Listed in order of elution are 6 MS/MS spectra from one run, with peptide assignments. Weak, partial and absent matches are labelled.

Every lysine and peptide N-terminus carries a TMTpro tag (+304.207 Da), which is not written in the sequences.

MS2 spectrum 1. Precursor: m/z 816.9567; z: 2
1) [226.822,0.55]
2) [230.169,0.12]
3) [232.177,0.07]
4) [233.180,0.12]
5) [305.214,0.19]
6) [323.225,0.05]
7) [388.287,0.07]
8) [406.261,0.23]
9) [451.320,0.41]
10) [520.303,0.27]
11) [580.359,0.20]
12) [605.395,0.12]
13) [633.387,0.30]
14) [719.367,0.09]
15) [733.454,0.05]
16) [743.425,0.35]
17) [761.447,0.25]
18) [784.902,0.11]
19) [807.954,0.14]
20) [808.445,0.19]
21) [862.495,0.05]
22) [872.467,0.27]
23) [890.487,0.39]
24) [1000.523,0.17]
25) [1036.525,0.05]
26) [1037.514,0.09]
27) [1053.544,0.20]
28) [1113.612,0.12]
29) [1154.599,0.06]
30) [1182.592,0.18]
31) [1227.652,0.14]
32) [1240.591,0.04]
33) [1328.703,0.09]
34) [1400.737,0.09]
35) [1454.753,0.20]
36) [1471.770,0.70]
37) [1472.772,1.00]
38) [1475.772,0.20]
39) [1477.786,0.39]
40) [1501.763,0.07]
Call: TNLQEYEK
ID confidence: high, 99%
Mass error: -1.7 ppm | Bonds covered: 7 of 7 | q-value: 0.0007 | Neutral mass: 1631.899 Da
Marked peaks: tag ion = 305.21; b1 = 406.26; y1 = 451.32; b2 = 520.30; y2 = 580.36; a3 = 605.40; b3 = 633.39; a4 = 733.45; y3 = 743.43; b4 = 761.45; prec-H2O²⁺ = 807.95; prec-NH3²⁺ = 808.45; a5 = 862.50; y4 = 872.47; b5 = 890.49; y5 = 1000.52; b6-NH3 = 1036.53; b6 = 1053.54; y6 = 1113.61; a7 = 1154.60; b7 = 1182.59; y7 = 1227.65

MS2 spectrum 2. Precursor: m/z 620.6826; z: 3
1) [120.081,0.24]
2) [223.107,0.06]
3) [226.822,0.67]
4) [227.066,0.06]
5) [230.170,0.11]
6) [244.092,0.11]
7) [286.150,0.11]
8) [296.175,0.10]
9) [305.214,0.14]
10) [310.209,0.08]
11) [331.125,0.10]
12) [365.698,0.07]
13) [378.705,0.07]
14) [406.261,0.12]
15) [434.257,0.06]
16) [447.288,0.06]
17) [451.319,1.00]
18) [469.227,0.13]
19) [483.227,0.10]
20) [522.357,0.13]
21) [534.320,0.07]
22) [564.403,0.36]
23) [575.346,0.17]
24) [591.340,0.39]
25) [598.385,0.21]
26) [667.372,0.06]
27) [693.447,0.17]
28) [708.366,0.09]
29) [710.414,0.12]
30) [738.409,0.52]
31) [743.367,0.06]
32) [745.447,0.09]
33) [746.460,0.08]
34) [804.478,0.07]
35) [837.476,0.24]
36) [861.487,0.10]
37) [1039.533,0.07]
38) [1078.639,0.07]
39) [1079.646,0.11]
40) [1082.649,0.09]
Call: TQGFVSDQEIK
ID confidence: high, 99%
Mass error: -1.4 ppm | Bonds covered: 9 of 10 | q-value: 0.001 | Neutral mass: 1859.026 Da
Marked peaks: imm(F) = 120.08; int. DQ = 244.09; tag ion = 305.21; int. SDQ = 331.13; b1 = 406.26; y1 = 451.32; b2 = 534.32; y2 = 564.40; b3 = 591.34; y3 = 693.45; a4 = 710.41; b4 = 738.41; y4-NH3 = 804.48; b5 = 837.48; b7 = 1039.53

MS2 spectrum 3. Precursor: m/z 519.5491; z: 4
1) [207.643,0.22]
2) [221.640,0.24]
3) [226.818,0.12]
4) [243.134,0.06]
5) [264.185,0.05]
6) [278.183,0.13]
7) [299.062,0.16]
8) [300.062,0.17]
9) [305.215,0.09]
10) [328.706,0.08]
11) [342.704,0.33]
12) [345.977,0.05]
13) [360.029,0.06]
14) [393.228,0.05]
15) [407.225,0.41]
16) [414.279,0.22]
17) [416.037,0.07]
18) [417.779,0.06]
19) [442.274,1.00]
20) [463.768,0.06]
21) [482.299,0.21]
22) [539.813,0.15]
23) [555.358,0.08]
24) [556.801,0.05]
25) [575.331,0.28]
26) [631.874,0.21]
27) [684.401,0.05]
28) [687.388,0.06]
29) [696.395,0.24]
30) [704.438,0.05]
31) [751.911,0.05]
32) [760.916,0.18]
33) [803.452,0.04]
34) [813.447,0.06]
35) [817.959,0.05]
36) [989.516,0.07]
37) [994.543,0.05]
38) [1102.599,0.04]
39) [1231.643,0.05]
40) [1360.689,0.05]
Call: HLEELADEINKR
ID confidence: high, 99%
Mass error: +0.2 ppm | Bonds covered: 8 of 11 | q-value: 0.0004 | Neutral mass: 2074.167 Da
Marked peaks: b1²⁺ = 221.64; int. LE = 243.13; b2²⁺ = 278.18; tag ion = 305.22; b3²⁺ = 342.70; b4²⁺ = 407.23; a1 = 414.28; y4²⁺ = 417.78; b1 = 442.27; b5²⁺ = 463.77; y5²⁺ = 482.30; y6²⁺ = 539.81; b2 = 555.36; b7²⁺ = 556.80; y7²⁺ = 575.33; y8²⁺ = 631.87; b3 = 684.40; y9-H2O²⁺ = 687.39; y9²⁺ = 696.40; y3-NH3 = 704.44; y10-H2O²⁺ = 751.91; y10²⁺ = 760.92; b4 = 813.45

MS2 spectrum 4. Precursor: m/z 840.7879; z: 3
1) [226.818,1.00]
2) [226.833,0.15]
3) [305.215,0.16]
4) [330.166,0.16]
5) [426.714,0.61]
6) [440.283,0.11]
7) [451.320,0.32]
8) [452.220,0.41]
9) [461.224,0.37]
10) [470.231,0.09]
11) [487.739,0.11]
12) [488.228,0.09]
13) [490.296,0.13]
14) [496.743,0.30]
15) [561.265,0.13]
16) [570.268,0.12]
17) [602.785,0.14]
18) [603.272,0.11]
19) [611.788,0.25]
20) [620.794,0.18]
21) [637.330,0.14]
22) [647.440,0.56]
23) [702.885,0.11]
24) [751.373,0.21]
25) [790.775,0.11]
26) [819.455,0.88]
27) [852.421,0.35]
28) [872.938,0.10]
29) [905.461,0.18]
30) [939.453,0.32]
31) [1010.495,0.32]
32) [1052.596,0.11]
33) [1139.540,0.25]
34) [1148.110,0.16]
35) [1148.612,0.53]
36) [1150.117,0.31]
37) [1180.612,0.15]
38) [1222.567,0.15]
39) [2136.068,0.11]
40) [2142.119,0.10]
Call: YEM(+15.99)YKEFEEPVK
ID confidence: fairly high, 90%
Mass error: -0.8 ppm | Bonds covered: 4 of 11 | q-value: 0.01 | Neutral mass: 2519.342 Da
Marked peaks: tag ion = 305.22; a1 = 440.28; y1 = 451.32; y3 = 647.44; prec-CH4SO³⁺ = 819.46; b8²⁺ = 872.94; y6 = 1052.60

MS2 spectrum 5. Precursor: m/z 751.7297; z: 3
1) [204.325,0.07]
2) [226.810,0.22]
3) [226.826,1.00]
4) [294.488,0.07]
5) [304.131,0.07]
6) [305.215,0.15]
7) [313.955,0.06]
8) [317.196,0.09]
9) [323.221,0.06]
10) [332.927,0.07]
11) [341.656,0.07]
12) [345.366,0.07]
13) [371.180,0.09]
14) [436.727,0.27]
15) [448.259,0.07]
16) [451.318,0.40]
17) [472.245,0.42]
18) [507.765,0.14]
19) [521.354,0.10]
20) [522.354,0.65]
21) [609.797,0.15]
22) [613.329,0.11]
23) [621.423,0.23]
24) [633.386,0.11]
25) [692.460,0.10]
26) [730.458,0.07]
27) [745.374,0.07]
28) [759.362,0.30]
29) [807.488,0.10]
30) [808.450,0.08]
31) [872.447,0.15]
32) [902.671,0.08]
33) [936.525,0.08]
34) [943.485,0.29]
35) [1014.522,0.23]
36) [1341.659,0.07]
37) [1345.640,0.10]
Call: YGSM(+15.99)IAAM(+15.99)GVEDAVAK
ID confidence: low, 60%
Alternative assignments: YGSM(+15.99)LAAM(+15.99)GVEDAVAK, low, 40%
The sequence fits with Ile and with Leu.
Neutral mass: 2252.167 Da
Marked peaks for the first candidate: int. M(+15.99)GV = 304.13; tag ion = 305.22; y1 = 451.32; y2 = 522.35; y3 = 621.42; y4 = 692.46; b4 = 759.36; y5 = 807.49; b5-CH4SO = 808.45; b5 = 872.45; y6 = 936.53; b6 = 943.49; b7 = 1014.52

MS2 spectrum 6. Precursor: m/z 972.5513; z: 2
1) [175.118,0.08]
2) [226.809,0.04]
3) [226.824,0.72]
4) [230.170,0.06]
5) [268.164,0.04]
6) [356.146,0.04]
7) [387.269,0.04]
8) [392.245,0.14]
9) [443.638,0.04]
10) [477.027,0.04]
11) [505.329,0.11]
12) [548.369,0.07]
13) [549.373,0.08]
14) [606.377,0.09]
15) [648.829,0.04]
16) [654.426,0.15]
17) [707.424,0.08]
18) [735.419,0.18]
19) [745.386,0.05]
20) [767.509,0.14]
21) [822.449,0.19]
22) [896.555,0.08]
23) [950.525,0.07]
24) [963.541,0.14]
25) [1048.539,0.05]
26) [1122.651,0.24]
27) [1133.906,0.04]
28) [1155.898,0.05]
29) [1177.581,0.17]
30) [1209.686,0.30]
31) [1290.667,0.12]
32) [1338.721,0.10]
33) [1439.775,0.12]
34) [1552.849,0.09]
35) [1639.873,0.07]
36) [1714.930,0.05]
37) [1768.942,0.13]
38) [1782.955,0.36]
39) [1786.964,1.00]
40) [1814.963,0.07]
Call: SLTESPEEIPVALVR
ID confidence: high, 99%
Mass error: -1.0 ppm | Bonds covered: 10 of 14 | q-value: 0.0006 | Neutral mass: 1943.088 Da
Marked peaks: y1 = 175.12; int. PVA = 268.16; int. PEE = 356.15; y3 = 387.27; b1 = 392.25; b2 = 505.33; b3 = 606.38; y6 = 654.43; a4 = 707.42; b4 = 735.42; y7 = 767.51; b5 = 822.45; y8 = 896.56; prec-H2O²⁺ = 963.54; b7 = 1048.54; y10 = 1122.65; b8 = 1177.58; y11 = 1209.69; b9 = 1290.67; y12 = 1338.72; y13 = 1439.78; y14 = 1552.85

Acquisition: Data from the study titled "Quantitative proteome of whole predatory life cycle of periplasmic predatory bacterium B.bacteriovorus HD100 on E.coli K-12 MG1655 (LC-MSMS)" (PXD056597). Origin (species): Bdellovibrio bacteriovorus HD100. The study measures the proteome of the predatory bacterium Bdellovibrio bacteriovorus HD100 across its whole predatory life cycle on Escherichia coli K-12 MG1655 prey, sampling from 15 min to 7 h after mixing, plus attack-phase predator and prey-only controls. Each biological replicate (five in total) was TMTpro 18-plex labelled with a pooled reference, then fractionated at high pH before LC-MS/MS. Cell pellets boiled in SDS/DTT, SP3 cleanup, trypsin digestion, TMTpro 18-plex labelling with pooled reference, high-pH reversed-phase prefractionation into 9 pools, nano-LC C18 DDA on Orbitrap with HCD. For digestion, trypsin was used. Recorded on Orbitrap Fusion Lumos.